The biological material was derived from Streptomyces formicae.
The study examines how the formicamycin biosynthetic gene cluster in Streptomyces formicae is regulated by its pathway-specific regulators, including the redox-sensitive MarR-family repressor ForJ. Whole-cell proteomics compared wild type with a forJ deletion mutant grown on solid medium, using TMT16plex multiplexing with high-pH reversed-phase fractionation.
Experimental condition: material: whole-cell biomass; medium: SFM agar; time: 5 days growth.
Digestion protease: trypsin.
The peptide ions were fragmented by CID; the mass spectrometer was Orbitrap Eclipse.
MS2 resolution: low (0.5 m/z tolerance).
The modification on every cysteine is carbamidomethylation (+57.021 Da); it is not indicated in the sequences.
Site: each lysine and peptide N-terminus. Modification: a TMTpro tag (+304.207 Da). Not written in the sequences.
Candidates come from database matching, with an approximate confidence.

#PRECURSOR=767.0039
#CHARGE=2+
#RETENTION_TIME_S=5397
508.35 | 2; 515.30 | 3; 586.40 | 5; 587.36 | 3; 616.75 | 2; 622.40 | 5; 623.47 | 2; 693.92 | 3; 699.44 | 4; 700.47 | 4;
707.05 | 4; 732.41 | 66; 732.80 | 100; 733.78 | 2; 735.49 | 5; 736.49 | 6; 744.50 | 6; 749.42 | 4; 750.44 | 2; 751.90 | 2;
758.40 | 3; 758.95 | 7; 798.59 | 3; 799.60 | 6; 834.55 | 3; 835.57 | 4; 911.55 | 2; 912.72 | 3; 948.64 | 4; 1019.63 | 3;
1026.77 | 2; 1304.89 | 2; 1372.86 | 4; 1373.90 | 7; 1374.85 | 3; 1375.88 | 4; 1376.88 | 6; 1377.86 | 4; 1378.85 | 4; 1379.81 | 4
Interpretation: PLALVINGK
Estimated probability: 90%
Modified residues: only the fixed ones; Molecular formula: C59[13C]14H127N13[15N]4O17; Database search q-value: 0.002; Species: Streptomyces formicae; Order not fixed by the main ion series: P1-L2, G8-K9
Marked peaks:
  508.35 y2+
  515.30 b2+
  586.40 b3+
  622.40 y3+
  623.47 y3+ 13C
  699.44 b4+
  735.49 y4+
  798.59 b5+
  834.55 y5+
  911.55 b6+